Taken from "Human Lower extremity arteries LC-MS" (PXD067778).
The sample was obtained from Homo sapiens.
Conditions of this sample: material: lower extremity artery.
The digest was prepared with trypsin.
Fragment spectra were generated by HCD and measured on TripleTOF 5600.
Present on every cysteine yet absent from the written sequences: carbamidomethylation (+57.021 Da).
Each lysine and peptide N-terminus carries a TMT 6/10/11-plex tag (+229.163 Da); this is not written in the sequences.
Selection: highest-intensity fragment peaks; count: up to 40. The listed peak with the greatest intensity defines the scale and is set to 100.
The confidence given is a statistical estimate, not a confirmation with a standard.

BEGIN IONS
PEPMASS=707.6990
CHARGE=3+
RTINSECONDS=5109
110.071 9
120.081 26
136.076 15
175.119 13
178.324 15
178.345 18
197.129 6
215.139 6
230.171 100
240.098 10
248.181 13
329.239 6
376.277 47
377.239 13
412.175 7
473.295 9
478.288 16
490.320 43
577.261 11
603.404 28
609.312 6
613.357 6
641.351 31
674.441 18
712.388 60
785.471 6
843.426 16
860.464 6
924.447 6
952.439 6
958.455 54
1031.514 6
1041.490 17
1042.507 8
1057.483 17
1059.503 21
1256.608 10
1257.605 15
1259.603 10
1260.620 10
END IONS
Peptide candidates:
* FTYAMDTMEQALNK | confident
PTMs: only the fixed ones | Elemental formula: C88[13C]8H151N19[15N]2O28S2 | Precursor mass error: +3.0 ppm | Explained intensity: 72% | Bonds covered: 11 of 13 | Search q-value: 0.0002 | Source protein: Nebulin (NEB, P20929) | Location: 1725-1738 | Organism: Homo sapiens | Residues the ladder does not order: M8-Q10
Assignments: imm F 120.081, imm Y 136.076, intact tag 230.171, y1 376.277, b1 377.239, y2-NH3 473.295, b2 478.288, y2 490.320, y3 603.404, a3 613.357, b3 641.351, y4 674.441, b4 712.388, y5-NH3 785.471, b5 843.426, b6 958.455, a7 1031.514, b7-H2O 1041.490, b7 1059.503